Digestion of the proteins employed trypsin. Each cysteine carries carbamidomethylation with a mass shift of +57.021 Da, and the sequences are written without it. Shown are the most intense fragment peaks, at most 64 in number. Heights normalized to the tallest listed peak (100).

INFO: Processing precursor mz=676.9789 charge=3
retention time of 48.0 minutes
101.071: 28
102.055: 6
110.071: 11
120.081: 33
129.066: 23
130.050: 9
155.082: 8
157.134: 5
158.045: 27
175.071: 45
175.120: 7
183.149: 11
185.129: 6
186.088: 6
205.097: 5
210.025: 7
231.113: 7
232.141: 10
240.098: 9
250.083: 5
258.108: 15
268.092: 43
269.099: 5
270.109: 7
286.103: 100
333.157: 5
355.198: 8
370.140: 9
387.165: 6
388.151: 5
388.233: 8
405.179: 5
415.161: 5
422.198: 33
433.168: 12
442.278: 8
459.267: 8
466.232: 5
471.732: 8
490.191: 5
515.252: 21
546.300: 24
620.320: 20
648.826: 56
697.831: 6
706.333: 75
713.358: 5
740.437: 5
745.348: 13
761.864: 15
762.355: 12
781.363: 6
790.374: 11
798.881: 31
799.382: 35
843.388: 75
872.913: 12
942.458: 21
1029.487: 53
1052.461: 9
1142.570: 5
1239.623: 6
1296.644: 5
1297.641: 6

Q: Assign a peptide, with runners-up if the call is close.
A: [Formyl]-EQFGQDGPISVHCSAGVGR [90%]

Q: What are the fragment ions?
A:
ion	m/z
Imm-Q	101.071
Imm-E	102.055
Imm-H	110.071
Imm-F	120.081
int. AG	129.066
a1	130.050
int. GP	155.082
b1	158.045
y1	175.120
int. GQ	186.088
int. FG	205.097
y2	232.141
a2	258.108
b2-H2O	268.092
int. DGP	270.109
b2	286.103
int. QFG	333.157
int. GPIS	355.198
y4	388.233
a3	405.179
b3-H2O	415.161
y8++	422.198
b3	433.168
y5	459.267
y9++	471.732
b4	490.191
y10++	515.252
y6	546.300
y12++	620.320
y13++	648.826
y14-NH3++	697.831
y7	706.333
y15-NH3++	761.864
y16-NH3++	790.374
y16++	798.881
y16++ M+1	799.382
y8	843.388
y9	942.458
y10	1029.487
y11	1142.570
y12	1239.623
y13	1296.644
y13 M+1	1297.641

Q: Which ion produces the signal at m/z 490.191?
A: mz=490.191; ion=b4; description=the first 4 residues (EQFG), charge 1+